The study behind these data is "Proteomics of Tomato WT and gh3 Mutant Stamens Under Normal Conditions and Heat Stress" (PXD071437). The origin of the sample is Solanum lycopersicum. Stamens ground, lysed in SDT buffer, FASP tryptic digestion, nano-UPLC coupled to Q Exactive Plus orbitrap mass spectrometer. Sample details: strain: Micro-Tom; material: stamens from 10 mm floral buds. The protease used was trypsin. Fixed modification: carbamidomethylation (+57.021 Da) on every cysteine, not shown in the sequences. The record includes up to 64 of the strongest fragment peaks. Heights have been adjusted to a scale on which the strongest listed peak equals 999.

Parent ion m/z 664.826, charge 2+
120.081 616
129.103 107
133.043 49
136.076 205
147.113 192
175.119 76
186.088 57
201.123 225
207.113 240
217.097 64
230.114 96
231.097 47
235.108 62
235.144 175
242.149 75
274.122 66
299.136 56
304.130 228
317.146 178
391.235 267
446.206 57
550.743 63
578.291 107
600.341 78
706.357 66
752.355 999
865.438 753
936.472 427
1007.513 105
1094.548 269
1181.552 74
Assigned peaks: Imm-F (120.081), y1 (175.119), internal LS (201.123), a2 (207.113), b2-H2O (217.097), internal SAA (230.114), b2 (235.108), b3-H2O (304.130), internal SSAA (317.146), b5-H2O (446.206), y6 (578.291), y8 (752.355), y9 (865.438), y10 (936.472), y11 (1007.513), y12 (1094.548)
Peptide call: FSSAALSSGSTASR
How sure: 99%
Molecular formula: C54H89N17O22 | Matched intensity: 74% | Backbone bonds with an ion: 7 of 13 | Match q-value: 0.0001 | Protein: Conserved oligomeric Golgi complex subunit 5 (A0A3Q7J6E3) | Observed mass: 1327.637 Da | Order not fixed by the main ion series: F1-S2, G9-S13